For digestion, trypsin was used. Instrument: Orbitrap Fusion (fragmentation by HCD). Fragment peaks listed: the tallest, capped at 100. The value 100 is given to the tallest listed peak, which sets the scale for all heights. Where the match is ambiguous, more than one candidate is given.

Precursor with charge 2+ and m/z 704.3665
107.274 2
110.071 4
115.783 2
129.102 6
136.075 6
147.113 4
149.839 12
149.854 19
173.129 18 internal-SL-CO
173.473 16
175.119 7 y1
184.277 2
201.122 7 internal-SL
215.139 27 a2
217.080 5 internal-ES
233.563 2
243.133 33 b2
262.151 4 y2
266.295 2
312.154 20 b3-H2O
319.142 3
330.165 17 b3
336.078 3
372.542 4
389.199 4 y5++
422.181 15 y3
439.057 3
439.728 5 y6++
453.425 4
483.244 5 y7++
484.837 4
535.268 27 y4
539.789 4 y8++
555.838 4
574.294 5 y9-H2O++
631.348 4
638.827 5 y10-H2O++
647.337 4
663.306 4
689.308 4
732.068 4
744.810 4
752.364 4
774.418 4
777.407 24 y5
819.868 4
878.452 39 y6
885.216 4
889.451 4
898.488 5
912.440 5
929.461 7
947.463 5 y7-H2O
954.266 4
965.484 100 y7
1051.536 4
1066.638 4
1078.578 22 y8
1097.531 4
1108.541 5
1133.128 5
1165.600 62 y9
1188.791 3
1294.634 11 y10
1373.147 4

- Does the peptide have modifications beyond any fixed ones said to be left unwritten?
  Yes. Modification entry: a diglycine remnant of ubiquitin on K7 and carbamidomethylation on C9.

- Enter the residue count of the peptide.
  It has 11 residues.

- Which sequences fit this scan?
  1. LESLSTK(gg)LC(cam)SR 0.99

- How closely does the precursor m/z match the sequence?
  The theoretical value, m/z 704.3667, yields a relative error of -0.2 ppm.

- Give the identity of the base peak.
  Identity of m/z 965.484: y7 - the last 7 residues (STKLCSR), charge 1+.

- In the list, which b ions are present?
  b2 and b3.